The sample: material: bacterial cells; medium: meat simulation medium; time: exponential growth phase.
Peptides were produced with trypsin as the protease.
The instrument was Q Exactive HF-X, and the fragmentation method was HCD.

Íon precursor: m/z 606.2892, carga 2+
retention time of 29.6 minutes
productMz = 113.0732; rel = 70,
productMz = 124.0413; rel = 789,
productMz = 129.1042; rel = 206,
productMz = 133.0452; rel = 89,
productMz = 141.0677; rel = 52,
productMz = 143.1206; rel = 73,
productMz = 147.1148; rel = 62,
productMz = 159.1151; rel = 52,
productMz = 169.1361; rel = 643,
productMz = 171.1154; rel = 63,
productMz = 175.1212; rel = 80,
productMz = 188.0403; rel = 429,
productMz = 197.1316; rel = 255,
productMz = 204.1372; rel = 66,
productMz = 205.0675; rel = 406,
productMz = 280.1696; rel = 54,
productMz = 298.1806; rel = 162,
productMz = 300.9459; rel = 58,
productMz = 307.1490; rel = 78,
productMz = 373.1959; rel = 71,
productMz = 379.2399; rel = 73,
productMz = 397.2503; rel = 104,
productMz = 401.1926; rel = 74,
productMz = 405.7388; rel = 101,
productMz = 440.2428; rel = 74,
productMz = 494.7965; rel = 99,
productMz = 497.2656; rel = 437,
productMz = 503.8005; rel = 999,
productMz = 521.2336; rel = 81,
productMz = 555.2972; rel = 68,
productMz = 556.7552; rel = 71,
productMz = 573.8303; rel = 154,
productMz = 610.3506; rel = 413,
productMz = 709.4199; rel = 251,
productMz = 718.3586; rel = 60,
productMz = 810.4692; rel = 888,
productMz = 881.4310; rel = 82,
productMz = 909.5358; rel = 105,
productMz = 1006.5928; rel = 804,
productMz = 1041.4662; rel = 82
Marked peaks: {"y1 +K": 147.1148, "y2 +G": 204.1372, "y5 +HDV": 555.2972, "y6 +Y": 718.3586, "y7 +Y": 881.4310, "y8 +C[Carbamidomethyl]": 1041.4662, "y8++": 521.2336, "y9++ +A": 556.7552, "b2 +VA": 171.1154, "y1-H2O": 129.1042, "a2": 143.1206, "imm C(cam)": 133.0452}
Match: VAC[Carbamidomethyl]YYHDVGK
Conf.: 0.90
PTMs: carbamidomethylation on C3
Formula: C54H78N14O16S
Matched intensity: 11%
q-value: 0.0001
Observed mass: 1210.564 Da
Order not shown by the fragments: H6-V8
Likely co-fragmented peptide: GM[Oxidation]PVTVIGHQR (2+), giving y1 175.1212, b2 205.0675, b4 401.1926, y3 440.2428, y4 497.2656, y5 610.3506, y6 709.4199, y7 810.4692, y8 909.5358, y9 1006.5928